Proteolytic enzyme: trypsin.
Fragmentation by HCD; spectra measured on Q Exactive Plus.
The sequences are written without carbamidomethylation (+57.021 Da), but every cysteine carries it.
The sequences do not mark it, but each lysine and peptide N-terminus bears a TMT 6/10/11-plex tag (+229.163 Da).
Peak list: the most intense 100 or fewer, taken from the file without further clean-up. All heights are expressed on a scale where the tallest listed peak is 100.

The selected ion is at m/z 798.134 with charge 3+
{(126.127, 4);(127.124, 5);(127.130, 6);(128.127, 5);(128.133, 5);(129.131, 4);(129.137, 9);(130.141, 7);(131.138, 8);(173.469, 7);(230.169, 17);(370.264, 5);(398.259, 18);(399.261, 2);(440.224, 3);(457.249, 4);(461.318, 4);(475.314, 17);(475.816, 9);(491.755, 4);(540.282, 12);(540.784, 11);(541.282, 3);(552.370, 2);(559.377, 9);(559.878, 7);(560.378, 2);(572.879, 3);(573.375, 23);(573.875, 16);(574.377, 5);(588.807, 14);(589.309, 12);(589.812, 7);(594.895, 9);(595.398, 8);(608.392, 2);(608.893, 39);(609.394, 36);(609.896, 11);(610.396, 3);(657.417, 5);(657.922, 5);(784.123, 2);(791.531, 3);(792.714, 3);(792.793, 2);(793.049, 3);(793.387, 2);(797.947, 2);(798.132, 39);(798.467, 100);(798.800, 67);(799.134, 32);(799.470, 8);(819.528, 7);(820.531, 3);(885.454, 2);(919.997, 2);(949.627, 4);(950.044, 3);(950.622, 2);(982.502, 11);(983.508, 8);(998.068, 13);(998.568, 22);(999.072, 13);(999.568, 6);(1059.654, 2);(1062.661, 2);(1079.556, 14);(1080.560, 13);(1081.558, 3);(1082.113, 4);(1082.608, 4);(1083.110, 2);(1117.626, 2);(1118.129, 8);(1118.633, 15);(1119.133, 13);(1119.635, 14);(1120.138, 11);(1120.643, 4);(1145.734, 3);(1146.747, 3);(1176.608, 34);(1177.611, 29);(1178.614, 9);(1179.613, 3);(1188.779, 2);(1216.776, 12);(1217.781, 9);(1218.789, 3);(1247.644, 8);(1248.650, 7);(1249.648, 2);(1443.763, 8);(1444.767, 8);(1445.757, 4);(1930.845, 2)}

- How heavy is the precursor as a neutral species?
  2391.380 Da, calculated as (m/z − 1.00728) × 3.

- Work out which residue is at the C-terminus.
  Arginine, i.e. R.

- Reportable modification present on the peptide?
  No, there is none to report.

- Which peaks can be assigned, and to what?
  - 457.249: y5
- 885.454: y10
- 982.502: y11 +P
- 491.755: y11^2
- 1079.556: y12 +P
- 540.282: y12^2
- 1176.608: y13 +P
- 588.807: y13^2
- 1247.644: y14 +A
- 1443.763: y16 +PV
- 998.068: y19^2 +PPK
- 398.259: b2 +PA
- 949.627: b5 +PPK
- 475.314: b5^2
- 1145.734: b7 +PV
- 573.375: b7^2
- 1216.776: b8 +A
- 608.893: b8^2
- 657.417: b9^2 +P
- 440.224: y5-17
- 370.264: a2
- 1188.779: a8
- 798.132: p^3
- 552.370: PPK internal
- 819.528: PPKPVA internal
- 230.169: cleaved tag
- 126.127: reporter ion
- 127.124: reporter ion
- 127.130: reporter ion
- 128.127: reporter ion
- 128.133: reporter ion
- 129.131: reporter ion
- 129.137: reporter ion
- 130.141: reporter ion
- 131.138: reporter ion
- 399.261: b2 13C
- 475.816: b5^2 13C
- 540.784: y12^2 13C
- 541.282: y12^2 13C2
- 573.875: b7^2 13C
- 574.377: b7^2 13C2
- 589.309: y13^2 13C
- 589.812: y13^2 13C2
- 609.394: b8^2 13C
- 609.896: b8^2 13C2
- 610.396: b8^2 13C3
- 657.922: b9^2 13C
- 798.467: p^3 13C
- 798.800: p^3 13C2
- 799.134: p^3 13C3
- 820.531: PPKPVA internal 13C
- 950.622: b5 13C
- 983.508: y11 13C
- 998.568: y19^2 13C
- 999.072: y19^2 13C2
- 999.568: y19^2 13C3
- 1080.560: y12 13C
- 1081.558: y12 13C2
- 1146.747: b7 13C
- 1177.611: y13 13C
- 1178.614: y13 13C2
- 1179.613: y13 13C3
- 1217.781: b8 13C
- 1218.789: b8 13C2
- 1248.650: y14 13C
- 1249.648: y14 13C2
- 1444.767: y16 13C

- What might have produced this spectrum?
  * PAPPKPVAPPPGQAATPGGAR	almost certain

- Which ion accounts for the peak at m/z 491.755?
  m/z 491.755 corresponds to y11^2, i.e. the last 11 residues (PGQAATPGGAR), charge 2+.

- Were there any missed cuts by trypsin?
  Zero.

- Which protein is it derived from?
  2,5-diamino-6-ribosylamino-4(3H)-pyrimidinone 5'-phosphate reductase (CTHT_0033310, G0S5K8, Chaetomium thermophilum), residues 1030 to 1050.